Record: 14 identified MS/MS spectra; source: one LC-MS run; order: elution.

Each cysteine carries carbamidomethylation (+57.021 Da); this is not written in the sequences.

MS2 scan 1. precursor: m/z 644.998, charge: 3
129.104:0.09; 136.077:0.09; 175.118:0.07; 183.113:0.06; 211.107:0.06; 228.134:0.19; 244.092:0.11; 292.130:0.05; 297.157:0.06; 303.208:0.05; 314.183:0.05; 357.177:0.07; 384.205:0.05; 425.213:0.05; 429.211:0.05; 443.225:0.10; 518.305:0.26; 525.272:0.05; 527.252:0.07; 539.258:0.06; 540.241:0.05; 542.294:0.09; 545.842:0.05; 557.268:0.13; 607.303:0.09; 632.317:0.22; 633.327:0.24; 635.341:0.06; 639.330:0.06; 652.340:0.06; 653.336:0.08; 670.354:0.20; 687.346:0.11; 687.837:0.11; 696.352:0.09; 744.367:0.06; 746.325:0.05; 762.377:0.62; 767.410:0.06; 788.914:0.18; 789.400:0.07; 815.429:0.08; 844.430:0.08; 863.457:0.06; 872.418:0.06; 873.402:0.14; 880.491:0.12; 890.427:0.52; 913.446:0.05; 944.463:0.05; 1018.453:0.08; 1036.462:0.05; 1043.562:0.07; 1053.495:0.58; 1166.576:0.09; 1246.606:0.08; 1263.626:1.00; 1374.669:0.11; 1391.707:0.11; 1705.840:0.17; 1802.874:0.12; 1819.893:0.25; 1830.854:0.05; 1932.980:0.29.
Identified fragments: y1 +R 175.118; y2 +K 303.208; y4 +TN 518.305; y5 +D 633.327; y6 +E 762.377; y7 +Q 890.427; y8 +Y 1053.495; y8++ 527.252; y9 +L 1166.576; y10 +P 1263.626; y10++ 632.317; y11 +Q 1391.707; y11++ 696.352; y13++ +GK 788.914; y14 +E 1705.840; y15 +N 1819.893; y15+++ 607.303; b2 +IN 228.134; b3 +E 357.177; b5 +GK 542.294; b6 +Q 670.354; b7 +P 767.410; b7++ 384.205; b8 +L 880.491; b9 +Y 1043.562; y6-H2O 744.367; y7-H2O 872.418; y7-NH3 873.402; y8-NH3 1036.462; y10-NH3 1246.606; y11-NH3 1374.669; y11-H2O++ 687.346; y11-NH3++ 687.837; y14-H2O++ 844.430; y15-NH3 1802.874; b2-NH3 211.107; b5-NH3 525.272; b6-H2O 652.340; b6-NH3 653.336; b8-NH3 863.457; parent-NH3+++ 639.330; parent 1932.980; internal NE 244.092; internal YQ 292.130; internal GKQ 314.183; internal NEGK 429.211; internal EGKQ 443.225; imm. Y 136.077
ID: INEGKQPLYQEDTNKR 0.99
Calculated monoisotopic mass: 1931.9701 Da; Cleavages seen: 13 of 15; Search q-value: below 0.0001; Order not shown by the fragments: G4-K5, T13-N14

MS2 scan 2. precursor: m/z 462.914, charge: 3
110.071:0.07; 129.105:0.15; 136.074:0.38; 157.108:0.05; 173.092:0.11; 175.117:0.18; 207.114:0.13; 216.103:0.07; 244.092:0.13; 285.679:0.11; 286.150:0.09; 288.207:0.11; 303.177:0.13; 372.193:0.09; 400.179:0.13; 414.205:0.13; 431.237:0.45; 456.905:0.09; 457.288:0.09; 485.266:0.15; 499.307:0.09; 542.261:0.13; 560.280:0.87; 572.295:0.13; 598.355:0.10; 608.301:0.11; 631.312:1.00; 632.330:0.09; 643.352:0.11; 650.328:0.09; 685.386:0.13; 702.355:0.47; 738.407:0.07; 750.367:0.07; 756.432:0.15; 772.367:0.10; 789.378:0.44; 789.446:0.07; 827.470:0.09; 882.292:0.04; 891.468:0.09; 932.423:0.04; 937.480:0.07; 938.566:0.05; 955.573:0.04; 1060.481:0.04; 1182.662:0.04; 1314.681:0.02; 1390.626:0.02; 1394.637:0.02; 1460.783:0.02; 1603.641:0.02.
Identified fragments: y1 +R 175.117; y2 +Q 303.177; y3 +Q 431.237; y4 +E 560.280; y5 +A 631.312; y6 +A 702.355; y7 +S 789.378; b4 485.266; b5 +I 598.355; b6 +S 685.386; b7 +A 756.432; b8 +A 827.470; y1-H2O 157.108; y2-NH3 286.150; y3-NH3 414.205; y4-H2O 542.261; y7-NH3 772.367; b7-H2O 738.407; parent-H2O+++ 456.905; internal NE 244.092; internal AAEQ 400.179
ID: LKNEISAAEQQR 0.99
Calculated monoisotopic mass: 1385.7263 Da; Cleavages seen: 8 of 11; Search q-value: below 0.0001; Order not shown by the fragments: L1-E4

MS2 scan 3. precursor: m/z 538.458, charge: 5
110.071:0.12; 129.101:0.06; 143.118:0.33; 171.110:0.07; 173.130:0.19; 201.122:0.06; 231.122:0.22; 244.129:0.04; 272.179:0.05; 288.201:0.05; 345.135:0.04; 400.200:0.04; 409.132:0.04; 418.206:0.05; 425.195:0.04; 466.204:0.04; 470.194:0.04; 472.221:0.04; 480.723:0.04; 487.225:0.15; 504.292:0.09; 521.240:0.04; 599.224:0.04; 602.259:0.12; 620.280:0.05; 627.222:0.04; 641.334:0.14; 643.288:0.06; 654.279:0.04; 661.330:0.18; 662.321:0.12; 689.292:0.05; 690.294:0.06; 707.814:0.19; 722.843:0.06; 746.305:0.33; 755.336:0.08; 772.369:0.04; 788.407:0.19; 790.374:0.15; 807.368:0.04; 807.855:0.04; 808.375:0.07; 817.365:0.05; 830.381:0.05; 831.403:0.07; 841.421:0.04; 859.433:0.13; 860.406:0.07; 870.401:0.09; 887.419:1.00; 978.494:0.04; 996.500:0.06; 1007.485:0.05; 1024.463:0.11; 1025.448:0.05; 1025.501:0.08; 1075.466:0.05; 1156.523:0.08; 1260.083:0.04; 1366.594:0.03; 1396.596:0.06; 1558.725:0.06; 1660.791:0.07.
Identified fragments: y3 +NER 418.206; y6 +GSV 661.330; y7 +E 790.374; y8 +P 887.419; y9 +H 1024.463; y13 1558.725; y14++ +T 830.381; b2 +AV 171.110; y3-H2O 400.200; y7-H2O 772.369; y8-NH3 870.401; a2 143.118; internal VGS 244.129; internal DSRQ 487.225; imm. H 110.071
ID: AVGSDSRQDITDQYKHPEGSVNER 0.90
Calculated monoisotopic mass: 2687.2535 Da; Cleavages seen: 8 of 23; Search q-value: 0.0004; Order not shown by the fragments: A1-V2, G3-I10, D12-K15, G19-V21, N22-R24

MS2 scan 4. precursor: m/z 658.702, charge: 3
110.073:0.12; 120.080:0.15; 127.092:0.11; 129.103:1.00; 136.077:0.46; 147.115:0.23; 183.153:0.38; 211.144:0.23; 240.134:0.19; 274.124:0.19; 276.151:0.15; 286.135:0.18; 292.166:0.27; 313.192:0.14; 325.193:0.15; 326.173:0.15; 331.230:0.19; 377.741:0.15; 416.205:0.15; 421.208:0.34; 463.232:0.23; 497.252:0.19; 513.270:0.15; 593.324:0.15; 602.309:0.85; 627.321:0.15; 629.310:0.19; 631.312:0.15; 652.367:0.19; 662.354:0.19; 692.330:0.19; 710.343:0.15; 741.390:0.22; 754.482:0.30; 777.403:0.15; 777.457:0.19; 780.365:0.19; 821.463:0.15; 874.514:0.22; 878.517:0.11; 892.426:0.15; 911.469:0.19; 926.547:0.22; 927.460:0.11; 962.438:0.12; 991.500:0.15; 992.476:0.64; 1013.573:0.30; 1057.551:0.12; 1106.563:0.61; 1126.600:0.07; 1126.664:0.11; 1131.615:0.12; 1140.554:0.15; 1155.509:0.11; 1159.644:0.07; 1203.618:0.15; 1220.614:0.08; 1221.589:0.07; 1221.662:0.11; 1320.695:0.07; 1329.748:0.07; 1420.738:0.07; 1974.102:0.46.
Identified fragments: y1 +K 147.115; y3 +IA 331.230; y7 754.482; y7++ 377.741; y9 +GD 926.547; y10 +S 1013.573; y11 +L 1126.664; y15++ 777.457; b2 +YK 292.166; b3 +E 421.208; b11 1220.614; y1-H2O 129.103; b11-NH3++ 602.309; parent 1974.102; imm. Y 136.077
ID: YKELGEKLSGDPNIVIAK 0.90
Calculated monoisotopic mass: 1973.0833 Da; Cleavages seen: 8 of 17; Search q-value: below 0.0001; Order not shown by the fragments: Y1-K2, L4-K7, G10-D11, P12-V15, I16-A17

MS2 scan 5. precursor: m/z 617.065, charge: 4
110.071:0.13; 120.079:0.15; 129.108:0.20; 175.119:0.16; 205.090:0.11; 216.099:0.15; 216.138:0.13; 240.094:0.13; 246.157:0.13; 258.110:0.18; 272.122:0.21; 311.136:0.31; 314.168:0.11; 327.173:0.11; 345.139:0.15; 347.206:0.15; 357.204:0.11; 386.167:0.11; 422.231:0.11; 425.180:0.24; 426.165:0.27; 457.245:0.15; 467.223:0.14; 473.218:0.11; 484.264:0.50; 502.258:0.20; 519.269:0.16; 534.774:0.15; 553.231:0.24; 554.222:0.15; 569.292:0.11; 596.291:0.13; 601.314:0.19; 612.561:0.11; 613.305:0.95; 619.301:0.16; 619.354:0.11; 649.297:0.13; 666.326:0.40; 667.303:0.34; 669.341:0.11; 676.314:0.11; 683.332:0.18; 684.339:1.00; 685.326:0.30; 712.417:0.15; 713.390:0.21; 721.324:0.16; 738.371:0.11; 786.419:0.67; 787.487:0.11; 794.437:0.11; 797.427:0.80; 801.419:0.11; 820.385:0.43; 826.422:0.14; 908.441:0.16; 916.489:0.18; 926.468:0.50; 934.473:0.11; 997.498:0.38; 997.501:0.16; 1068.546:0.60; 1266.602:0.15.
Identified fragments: y1 +R 175.119; y2 +A 246.157; y3 +T 347.206; y4 +H 484.264; y5 +E 613.305; y7 +LA 797.427; y8 +E 926.468; y9 +A 997.501; y10 +A 1068.546; y10++ 534.774; b6 684.339; b3-NH3 311.136; b4-H2O 425.180; b4-NH3 426.165; b5-H2O 553.231; b5-NH3 554.222; b6-H2O 666.326; b6-NH3 667.303; b11-H2O 1266.602; parent-H2O++++ 612.561; internal SQ 216.099; internal QE 258.110; internal AAE 272.122; internal SQE 345.139; internal QEQ 386.167; imm. H 110.071
ID: QAQDQLKSQEQLAAELAEHTAR 0.90
Calculated monoisotopic mass: 2464.2306 Da; Cleavages seen: 10 of 21; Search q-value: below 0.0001; Order not shown by the fragments: Q1-L6, K7-L12, L16-A17

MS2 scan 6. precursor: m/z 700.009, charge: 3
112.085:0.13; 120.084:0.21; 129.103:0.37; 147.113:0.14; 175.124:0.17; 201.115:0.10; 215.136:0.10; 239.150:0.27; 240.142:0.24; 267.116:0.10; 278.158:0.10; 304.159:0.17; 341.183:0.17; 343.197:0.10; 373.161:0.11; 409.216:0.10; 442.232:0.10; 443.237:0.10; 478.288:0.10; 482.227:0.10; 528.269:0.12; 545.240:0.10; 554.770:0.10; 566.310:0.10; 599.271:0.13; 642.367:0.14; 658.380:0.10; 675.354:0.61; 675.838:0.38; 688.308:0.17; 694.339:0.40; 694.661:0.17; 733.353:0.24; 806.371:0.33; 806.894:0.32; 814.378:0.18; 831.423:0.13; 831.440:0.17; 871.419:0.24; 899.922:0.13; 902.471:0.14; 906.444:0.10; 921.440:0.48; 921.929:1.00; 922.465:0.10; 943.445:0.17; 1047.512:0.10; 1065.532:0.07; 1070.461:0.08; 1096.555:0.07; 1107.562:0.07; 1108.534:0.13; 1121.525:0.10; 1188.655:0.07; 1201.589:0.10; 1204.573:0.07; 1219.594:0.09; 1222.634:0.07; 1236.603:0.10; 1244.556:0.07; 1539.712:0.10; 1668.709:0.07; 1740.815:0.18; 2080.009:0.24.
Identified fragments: y1 +R 175.124; y2 +E 304.159; y6 831.440; y8 +FE 1107.562; y9 +E 1236.603; y10++ +I 675.354; y12++ +FD 806.371; y13 +E 1740.815; y14++ +T 921.440; y3-NH3 443.237; y7-NH3 943.445; y9-NH3 1219.594; b2-H2O 239.150; b3-NH3 341.183; b9-NH3 1121.525; parent-NH3+++ 694.339; imm. F 120.084
ID: QKTEFDIEFEELERER 0.90
Calculated monoisotopic mass: 2097.0015 Da; Cleavages seen: 9 of 15; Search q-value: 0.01; Order not shown by the fragments: Q1-K2, F5-D6, F9-E10, E11-R14

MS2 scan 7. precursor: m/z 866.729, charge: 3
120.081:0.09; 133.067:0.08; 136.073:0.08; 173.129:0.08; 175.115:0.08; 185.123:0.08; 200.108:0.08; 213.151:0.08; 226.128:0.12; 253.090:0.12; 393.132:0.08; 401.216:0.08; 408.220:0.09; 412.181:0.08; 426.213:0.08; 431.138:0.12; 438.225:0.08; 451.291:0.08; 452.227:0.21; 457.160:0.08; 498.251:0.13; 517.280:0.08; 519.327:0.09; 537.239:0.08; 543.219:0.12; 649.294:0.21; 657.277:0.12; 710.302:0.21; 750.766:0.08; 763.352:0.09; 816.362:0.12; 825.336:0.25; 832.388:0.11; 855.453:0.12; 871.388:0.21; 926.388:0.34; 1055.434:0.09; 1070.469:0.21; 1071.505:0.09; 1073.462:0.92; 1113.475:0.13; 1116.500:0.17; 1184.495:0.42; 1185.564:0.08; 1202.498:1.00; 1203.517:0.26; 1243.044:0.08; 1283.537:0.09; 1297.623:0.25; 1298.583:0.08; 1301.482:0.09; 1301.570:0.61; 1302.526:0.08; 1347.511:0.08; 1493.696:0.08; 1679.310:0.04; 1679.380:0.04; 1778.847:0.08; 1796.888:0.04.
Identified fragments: y4 452.227; y6 +EE 710.302; y7 +D 825.336; y8 +T 926.388; y9 +F 1073.462; y9++ 537.239; y10 +E 1202.498; y11 +V 1301.570; b8 871.388; b10 +AQ 1070.469; b11 +N 1184.495; b12 +L 1297.623; b12++ 649.294; b14++ +VE 763.352; y9-H2O 1055.434; y11-H2O 1283.537; b4-NH3 412.181; b22-H2O++ 1203.517; internal DEEG 431.138; imm. F 120.081; imm. Y 136.073
ID: AKDNPSEEAQNLVEFTDEEGYGR 0.90
Calculated monoisotopic mass: 2597.1518 Da; Cleavages seen: 10 of 22; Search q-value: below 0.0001; Order not shown by the fragments: A1-E8, A9-Q10, G20-R23

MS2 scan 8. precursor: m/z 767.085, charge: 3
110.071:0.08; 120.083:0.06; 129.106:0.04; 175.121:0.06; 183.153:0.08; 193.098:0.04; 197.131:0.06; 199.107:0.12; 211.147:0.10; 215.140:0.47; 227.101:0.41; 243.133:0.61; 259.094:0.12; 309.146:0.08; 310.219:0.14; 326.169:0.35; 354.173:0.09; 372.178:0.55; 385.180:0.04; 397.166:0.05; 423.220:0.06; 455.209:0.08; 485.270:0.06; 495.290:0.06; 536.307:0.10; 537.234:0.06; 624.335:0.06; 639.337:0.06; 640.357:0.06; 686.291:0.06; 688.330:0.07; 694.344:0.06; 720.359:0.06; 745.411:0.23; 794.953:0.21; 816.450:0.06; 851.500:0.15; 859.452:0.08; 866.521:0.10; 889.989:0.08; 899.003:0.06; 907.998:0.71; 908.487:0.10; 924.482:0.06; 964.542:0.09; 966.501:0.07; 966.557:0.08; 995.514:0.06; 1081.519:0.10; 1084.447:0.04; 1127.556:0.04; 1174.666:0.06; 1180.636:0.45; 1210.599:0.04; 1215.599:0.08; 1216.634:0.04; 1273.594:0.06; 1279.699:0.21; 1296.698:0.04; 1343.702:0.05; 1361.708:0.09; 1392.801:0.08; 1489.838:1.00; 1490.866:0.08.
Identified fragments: y4 495.290; y5 +E 624.335; y7 +KV 851.500; y10 +VDD 1180.636; y11 +V 1279.699; y11++ 640.357; y12 +L 1392.801; y13 +P 1489.838; y13++ 745.411; y14++ +V 794.953; y16++ +PE 907.998; y17++ +I 964.542; b2 +IE 243.133; b3 +E 372.178; b4 +I 485.270; y16-H2O++ 899.003; a2 215.140; internal VP 197.131; internal IP 211.147; internal EE 259.094; internal PEVPL 536.307; internal PLVVDD 639.337
ID: IEEIPEVPLVVDDKVEGYKK 0.99
Calculated monoisotopic mass: 2298.2359 Da; Cleavages seen: 11 of 19; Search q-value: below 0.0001; Order not shown by the fragments: I1-E2, P5-E6, V11-D13, K14-V15, G17-K20

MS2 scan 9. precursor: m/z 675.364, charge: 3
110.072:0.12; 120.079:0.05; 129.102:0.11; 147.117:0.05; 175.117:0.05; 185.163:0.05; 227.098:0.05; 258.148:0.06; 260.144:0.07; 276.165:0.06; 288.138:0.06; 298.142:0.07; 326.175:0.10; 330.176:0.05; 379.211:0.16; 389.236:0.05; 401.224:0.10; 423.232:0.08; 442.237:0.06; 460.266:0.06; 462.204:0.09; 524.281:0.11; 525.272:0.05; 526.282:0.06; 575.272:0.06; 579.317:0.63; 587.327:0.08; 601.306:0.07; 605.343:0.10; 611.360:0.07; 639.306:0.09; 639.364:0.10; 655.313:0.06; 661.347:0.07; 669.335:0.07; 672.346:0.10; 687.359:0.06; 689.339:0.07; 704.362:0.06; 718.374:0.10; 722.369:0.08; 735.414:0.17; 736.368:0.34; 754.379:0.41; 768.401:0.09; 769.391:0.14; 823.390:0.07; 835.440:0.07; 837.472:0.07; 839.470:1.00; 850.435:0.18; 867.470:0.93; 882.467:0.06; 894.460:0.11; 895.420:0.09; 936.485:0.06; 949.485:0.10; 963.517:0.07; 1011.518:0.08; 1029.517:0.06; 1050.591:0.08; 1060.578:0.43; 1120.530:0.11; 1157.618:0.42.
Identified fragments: y3 +LEK 389.236; y6 +FQA 735.414; y7 +D 850.435; y8 +L 963.517; y9 +P 1060.578; y10 +P 1157.618; y10++ 579.317; b4 442.237; b8 754.379; b9 +L 867.470; y1-H2O 129.102; y6-NH3 718.374; b8-H2O 736.368; a3 258.148; a9 839.470; internal PLD 326.175; imm. F 120.079
ID: VEGRPGASLPPLDFQALEK 0.90
Calculated monoisotopic mass: 2023.0738 Da; Cleavages seen: 8 of 18; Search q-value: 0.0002; Order not shown by the fragments: V1-R4, P5-S8, F14-A16, L17-K19

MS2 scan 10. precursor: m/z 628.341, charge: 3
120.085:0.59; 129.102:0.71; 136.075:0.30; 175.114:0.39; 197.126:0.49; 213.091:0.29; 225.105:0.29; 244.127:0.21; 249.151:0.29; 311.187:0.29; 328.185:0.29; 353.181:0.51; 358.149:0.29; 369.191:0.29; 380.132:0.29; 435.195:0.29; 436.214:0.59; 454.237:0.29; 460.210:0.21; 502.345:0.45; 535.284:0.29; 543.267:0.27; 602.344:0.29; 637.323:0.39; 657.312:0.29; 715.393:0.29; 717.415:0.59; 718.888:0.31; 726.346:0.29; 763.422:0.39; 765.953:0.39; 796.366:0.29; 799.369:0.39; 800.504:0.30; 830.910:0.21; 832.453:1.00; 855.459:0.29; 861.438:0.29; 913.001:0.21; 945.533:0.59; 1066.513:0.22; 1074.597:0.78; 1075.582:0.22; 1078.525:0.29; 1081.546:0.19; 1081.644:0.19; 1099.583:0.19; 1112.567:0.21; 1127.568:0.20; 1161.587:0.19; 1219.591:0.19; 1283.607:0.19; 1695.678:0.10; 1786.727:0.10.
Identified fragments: y6 717.415; y7 +D 832.453; y8 +L 945.533; y9 +E 1074.597; y12++ +LEI 715.393; b3 +(pyro)-QIQ 353.181; b4 +T 454.237; y1-H2O 129.102; b4-H2O 436.214; a2 197.126
ID: (pyro)-QIQTLEIELDSQKNLK 0.90
Calculated monoisotopic mass: 1882.0048 Da; Cleavages seen: 6 of 15; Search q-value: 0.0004; Order not shown by the fragments: Q1-Q3, L5-I7, S11-K16

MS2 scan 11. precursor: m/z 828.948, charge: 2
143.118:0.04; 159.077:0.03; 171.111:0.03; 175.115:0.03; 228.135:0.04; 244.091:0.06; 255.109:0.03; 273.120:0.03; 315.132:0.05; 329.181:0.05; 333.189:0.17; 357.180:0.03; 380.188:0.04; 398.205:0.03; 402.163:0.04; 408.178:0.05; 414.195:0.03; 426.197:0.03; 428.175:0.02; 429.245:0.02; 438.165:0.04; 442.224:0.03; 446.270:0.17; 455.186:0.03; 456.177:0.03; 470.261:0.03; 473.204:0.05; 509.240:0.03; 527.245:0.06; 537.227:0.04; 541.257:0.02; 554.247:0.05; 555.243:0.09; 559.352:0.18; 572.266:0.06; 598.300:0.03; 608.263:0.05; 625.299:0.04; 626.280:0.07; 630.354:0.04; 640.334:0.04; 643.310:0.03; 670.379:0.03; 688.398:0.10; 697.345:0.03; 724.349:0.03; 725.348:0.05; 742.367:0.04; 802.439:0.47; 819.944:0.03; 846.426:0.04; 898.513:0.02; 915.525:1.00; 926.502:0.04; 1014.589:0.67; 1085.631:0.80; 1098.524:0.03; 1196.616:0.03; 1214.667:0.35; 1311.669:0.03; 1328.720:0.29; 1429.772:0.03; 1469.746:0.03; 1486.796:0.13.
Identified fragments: y3 +GTR 333.189; y4 +L 446.270; y5 +I 559.352; y6 +E 688.398; y7 +N 802.439; y8 +L 915.525; y9 +V 1014.589; y10 +A 1085.631; y11 +E 1214.667; y12 +N 1328.720; y13 +T 1429.772; y14 +G 1486.796; b2 +GI 171.111; b3 +G 228.135; b4 +T 329.181; b6 +NE 572.266; b7 +A 643.310; b8 +V 742.367; b11 +LNE 1098.524; y4-NH3 429.245; y6-H2O 670.379; y8-NH3 898.513; y12-NH3 1311.669; y14-NH3 1469.746; b5-NH3 426.197; b6-H2O 554.247; b6-NH3 555.243; b7-H2O 625.299; b7-NH3 626.280; b8-H2O 724.349; b8-NH3 725.348; a2 143.118; parent-H2O++ 819.944; internal GT 159.077; internal NE 244.091; internal GTN-H2O 255.109; internal GTN 273.120; internal NEA 315.132; internal GTNE 402.163; internal NEAV 414.195; internal LNEI 470.261
ID: GIGTNEAVLNEILGTR 0.99
Calculated monoisotopic mass: 1655.8842 Da; Cleavages seen: 12 of 15; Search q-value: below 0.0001; Order not shown by the fragments: G1-I2, G14-R16

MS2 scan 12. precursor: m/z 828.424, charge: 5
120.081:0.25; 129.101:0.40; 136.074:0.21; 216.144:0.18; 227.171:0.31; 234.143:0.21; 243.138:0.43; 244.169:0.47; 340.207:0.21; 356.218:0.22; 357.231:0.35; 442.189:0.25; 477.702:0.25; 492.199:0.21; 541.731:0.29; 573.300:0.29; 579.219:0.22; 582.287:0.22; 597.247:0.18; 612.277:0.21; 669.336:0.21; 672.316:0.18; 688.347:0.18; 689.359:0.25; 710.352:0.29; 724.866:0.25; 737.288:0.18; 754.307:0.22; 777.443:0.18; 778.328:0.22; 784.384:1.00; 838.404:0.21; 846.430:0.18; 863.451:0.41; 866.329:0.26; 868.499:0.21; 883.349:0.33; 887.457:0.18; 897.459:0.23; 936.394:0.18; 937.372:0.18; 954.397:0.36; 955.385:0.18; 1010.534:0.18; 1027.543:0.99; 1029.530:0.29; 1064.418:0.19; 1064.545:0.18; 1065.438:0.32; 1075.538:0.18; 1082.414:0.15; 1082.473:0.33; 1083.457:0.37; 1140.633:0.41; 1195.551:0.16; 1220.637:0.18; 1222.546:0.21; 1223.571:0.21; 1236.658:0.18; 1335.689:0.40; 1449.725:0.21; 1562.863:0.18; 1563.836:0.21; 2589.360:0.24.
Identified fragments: y2 +PK 244.169; y6 688.347; y9 +PNK 1027.543; y10 +L 1140.633; y22+++ 863.451; b7 754.307; b8 +E 883.349; b8++ 442.189; b9 +A 954.397; b9++ 477.702; b10 +Q 1082.473; b10++ 541.731; b11 +I 1195.551; y9-NH3 1010.534; b5-NH3 579.219; b7-NH3 737.288; b8-NH3 866.329; b9-H2O 936.394; b9-NH3 937.372; b10-NH3 1065.438; internal ILE 356.218; internal PYENHH 778.328; imm. Y 136.074
ID: QDQHSSAEAQILEIPYENHHLSMLIILPNKSEDLPK 0.90
Calculated monoisotopic mass: 4137.0841 Da; Cleavages seen: 10 of 35; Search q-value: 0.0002; Order not shown by the fragments: Q1-A7, L12-I14, P15-I26, P28-K30, S31-L34, P35-K36

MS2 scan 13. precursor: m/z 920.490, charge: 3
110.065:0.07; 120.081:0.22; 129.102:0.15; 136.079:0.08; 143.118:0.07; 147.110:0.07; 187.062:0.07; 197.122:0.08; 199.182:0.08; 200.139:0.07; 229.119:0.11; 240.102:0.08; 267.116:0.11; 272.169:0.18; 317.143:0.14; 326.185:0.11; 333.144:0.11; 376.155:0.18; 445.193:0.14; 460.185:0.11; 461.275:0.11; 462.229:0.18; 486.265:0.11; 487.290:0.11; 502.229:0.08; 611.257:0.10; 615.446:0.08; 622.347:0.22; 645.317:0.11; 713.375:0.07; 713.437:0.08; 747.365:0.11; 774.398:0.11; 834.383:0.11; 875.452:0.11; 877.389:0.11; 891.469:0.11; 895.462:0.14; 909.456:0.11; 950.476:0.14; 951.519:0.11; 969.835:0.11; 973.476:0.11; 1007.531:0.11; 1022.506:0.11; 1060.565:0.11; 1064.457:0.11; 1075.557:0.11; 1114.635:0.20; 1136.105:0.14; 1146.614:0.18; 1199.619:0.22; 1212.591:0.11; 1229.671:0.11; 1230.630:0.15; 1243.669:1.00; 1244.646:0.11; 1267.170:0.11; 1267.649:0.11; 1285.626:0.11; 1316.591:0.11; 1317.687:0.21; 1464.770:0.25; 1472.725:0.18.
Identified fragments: y2 +PR 272.169; y8 950.476; y10 +PV 1146.614; y11 +P 1243.669; y11++ 622.347; y18++ 1007.531; y21++ +GSL 1136.105; y23++ +DF 1267.170; b10 1060.565; b23++ 1244.646; y7-H2O 875.452; a2 199.182; imm. F 120.081
ID: LLDFGSLSNLQVTQPPVGMNFKTPR 0.90
Calculated monoisotopic mass: 2758.4476 Da; Cleavages seen: 8 of 24; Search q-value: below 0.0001; Order not shown by the fragments: D3-F4, G5-L7, S8-L10, Q11-Q14, P16-V17, G18-T23, P24-R25

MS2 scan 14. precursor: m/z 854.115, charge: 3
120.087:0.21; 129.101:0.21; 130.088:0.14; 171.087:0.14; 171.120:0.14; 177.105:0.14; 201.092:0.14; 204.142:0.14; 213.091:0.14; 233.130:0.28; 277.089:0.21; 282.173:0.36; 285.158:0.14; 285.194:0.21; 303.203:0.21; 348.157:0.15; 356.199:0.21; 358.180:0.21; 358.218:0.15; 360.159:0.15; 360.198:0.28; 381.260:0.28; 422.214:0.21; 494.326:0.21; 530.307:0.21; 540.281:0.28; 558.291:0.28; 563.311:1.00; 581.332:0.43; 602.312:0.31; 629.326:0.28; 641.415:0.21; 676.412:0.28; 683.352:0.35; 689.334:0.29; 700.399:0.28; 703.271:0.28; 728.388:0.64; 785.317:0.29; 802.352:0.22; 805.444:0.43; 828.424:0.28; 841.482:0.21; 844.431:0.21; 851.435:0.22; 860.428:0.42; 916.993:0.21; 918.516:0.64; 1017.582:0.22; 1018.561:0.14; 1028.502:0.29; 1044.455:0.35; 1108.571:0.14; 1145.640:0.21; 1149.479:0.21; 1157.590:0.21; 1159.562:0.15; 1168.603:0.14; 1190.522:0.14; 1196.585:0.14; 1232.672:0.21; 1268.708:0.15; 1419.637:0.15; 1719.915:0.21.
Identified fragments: y3 +VGK 303.203; y5 +PY 563.311; y6 +L 676.412; y7 +E 805.444; y8 +L 918.516; y9 +V 1017.582; y10 +Q 1145.640; y11 +S 1232.672; y15++ 860.428; y16++ +I 916.993; b3 +AEF 348.157; b5 +PL 558.291; b6 +A 629.326; b7 +V 728.388; b8 +I 841.482; y1-H2O 129.101; y1-NH3 130.088; y15-H2O++ 851.435; b5-H2O 540.281; b11-H2O 1196.585; a7 700.399; internal PEM(ox)NSQ 703.271
ID: AEFPLAVIPEM(ox)NSQVLELPYVGK 0.99
Calculated monoisotopic mass: 2559.3295 Da; Cleavages seen: 13 of 22; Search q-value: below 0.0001; Order not shown by the fragments: A1-F3, P4-L5, P9-N12, P19-Y20, V21-K23

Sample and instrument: Sample species: Cyprinus carpio. The study examines how common carp skin mucus proteins change after exposure to the ciliate parasite Ichthyophthirius multifiliis. Fish were exposed by cohabitation with naturally infected gourami, and their skin mucus was sampled at 1 and 9 days post-exposure, alongside non-exposed controls (3 fish per group). Experimental condition: material: skin mucus; treatment: Ichthyophthirius multifiliis exposure by cohabitation; time: 9 days post-exposure; group: exposed 9 days. Proteins were subjected to digestion with trypsin. Acquisition instrument: TripleTOF 5600.